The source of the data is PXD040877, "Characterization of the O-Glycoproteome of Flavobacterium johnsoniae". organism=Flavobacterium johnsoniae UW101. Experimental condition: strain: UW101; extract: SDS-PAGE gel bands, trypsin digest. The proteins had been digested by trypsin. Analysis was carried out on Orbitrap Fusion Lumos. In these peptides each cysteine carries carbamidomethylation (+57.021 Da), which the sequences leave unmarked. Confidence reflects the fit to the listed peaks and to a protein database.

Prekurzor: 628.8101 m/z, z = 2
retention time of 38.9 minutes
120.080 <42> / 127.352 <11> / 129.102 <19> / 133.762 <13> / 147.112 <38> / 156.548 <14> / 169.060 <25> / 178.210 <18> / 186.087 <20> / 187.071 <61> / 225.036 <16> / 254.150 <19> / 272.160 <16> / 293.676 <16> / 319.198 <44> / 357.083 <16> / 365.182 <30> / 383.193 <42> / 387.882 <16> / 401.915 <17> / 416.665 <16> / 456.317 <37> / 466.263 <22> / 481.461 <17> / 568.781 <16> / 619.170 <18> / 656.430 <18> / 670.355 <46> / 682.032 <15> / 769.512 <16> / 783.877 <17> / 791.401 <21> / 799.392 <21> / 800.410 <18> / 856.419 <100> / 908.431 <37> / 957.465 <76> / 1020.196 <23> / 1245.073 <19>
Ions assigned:
120.080	immonium F
129.102	y_1-H2O
147.112	y_1
169.060	b_2-H2O
187.071	b_2
272.160	a_3
319.198	y_3
383.193	b_4-H2O
466.263	y_4
670.355	y_6
799.392	y_7
856.419	y_8
957.465	y_9
Top candidate: EGLTGEGFFATK (0.99)
Mods: none | Chemical formula: C57H85N13O19 | Mass error: -2.2 ppm | Explained intensity: 53% | Bonds covered: 8 of 11 | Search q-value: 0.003 | Measured neutral mass: 1255.606 Da | Specificity: one end was not made by the enzyme